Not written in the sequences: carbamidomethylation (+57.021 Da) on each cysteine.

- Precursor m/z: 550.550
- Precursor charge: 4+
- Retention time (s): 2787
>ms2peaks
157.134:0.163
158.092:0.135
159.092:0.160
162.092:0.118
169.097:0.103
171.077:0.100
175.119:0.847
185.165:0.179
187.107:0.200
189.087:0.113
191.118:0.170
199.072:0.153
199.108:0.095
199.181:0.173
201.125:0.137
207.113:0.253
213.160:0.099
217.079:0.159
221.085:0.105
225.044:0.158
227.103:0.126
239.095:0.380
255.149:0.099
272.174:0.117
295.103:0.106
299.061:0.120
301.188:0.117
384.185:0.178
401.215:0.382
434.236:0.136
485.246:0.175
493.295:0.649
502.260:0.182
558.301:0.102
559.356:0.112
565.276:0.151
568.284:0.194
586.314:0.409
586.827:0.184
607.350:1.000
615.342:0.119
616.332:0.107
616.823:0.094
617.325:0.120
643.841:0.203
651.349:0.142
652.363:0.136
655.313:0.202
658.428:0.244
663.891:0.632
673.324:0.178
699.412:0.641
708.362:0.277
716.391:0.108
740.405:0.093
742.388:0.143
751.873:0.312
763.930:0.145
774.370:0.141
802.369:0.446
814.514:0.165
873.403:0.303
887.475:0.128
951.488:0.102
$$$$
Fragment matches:
158.092  y1-NH3
171.077  internal TS-H2O
175.119  y1
189.087  internal TS
199.108  internal TP
227.103  internal PE
384.185  y3-NH3
401.215  y3
485.246  b5
493.295  y8 2+
502.260  y4
568.284  b6-H2O
607.350  y10 2+
615.342  y5
655.313  b7-H2O
663.891  y11 2+
673.324  b7
699.412  y12 2+
716.391  y6
742.388  b14 2+
763.930  y13 2+
774.370  a8
802.369  b8
873.403  b9
Proposed sequence: AREAGTSEAIIDRLTLTPER (confidence 0.99)
Chemical formula: C92H159N29O33; Monoisotopic mass: 2198.1655 Da; Matched intensity: 53%; Bond coverage: 11 of 19; Protein: Gamma-glutamyl phosphate reductase (proA, A0ABY6I536); Protein positions: 67-86

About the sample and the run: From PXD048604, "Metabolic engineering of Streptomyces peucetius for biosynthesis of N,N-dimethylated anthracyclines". Sample from Streptomyces peucetius subsp. caesius. The protease used was trypsin. For these measurements the instrument was Q Exactive HF and fragmentation was done by HCD.